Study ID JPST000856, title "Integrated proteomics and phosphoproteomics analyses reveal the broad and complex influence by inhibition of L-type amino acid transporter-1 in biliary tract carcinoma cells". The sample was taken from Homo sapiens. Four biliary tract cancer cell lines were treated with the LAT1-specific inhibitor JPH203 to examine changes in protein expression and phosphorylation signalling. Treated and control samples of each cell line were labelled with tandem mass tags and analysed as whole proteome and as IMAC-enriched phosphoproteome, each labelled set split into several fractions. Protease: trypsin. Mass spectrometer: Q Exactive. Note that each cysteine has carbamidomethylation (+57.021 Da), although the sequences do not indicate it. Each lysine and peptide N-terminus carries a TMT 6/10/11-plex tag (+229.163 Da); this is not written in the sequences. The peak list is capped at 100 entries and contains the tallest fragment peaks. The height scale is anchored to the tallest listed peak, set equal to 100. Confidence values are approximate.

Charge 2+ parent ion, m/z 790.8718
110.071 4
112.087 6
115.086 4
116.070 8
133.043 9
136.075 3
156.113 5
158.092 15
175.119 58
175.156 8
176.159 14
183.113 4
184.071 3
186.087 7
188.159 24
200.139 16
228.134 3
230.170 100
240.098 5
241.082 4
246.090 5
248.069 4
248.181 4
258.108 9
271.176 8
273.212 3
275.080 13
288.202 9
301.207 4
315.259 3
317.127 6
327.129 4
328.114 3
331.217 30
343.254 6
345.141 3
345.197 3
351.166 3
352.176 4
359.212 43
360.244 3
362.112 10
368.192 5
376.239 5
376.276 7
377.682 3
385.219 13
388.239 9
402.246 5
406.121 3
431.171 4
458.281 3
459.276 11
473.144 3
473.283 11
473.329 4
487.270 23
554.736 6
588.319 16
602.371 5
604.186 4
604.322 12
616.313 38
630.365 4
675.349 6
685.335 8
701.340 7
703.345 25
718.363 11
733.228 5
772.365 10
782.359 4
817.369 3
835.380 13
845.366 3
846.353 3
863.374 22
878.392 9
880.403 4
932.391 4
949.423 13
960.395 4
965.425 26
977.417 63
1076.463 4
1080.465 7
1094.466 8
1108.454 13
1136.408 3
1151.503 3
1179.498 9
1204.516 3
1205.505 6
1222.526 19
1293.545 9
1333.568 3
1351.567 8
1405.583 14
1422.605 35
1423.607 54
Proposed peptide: EQESCNMANIR
Confidence in the match: 99%
Could also be: none
PTMs: only the fixed ones | Theoretical neutral mass: 1579.7286 Da | Bond coverage: 10 of 10 | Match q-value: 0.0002 | Precursor neutral mass: 1579.729 Da
Marked peaks: tag ion (230.170), b6+ (977.417), y1+ (175.119), b1+ (359.212), b3+ (616.313), a1+ (331.217), y8+ (965.425), b4+ (703.345), b2+ (487.270), b5+ (863.374), y10+ (1222.526), a3+ (588.319), int(NI-CO) (200.139), y1-NH3+ (158.092), a6+ (949.423), int(CN) (275.080), y3-NH3+ (385.219), a5+ (835.380), b7+ (1108.454), y5+ (604.322), a2+ (459.276), y6+ (718.363), y4+ (473.283), int(SCN) (362.112), Imm-C(cam) (133.043), y7+ (878.392), b8+ (1179.498), y2+ (288.202), int(QE) (258.108), b9+ (1293.545), y9+ (1094.466), y2-NH3+ (271.176), b4-H2O+ (685.335), int(AN) (186.087), y6-NH3+ (701.340), a7+ (1080.465), int(NMA) (317.127), y10-NH3+ (1205.505), a4+ (675.349), Imm-R-NH3 (112.087), int(QE-H2O) (240.098), y3+ (402.246), int(NM) (246.090), int(QES-H2O) (327.129), y9-H2O+ (1076.463), b6-NH3+ (960.395), int(SC) (248.069), parent-NH3++ (782.359), int(NMAN) (431.171), int(NI) (228.134), b5-NH3+ (846.353), int(CNM) (406.121), a8+ (1151.503), y10-H2O+ (1204.516), b5-H2O+ (845.366), int(QES) (345.141)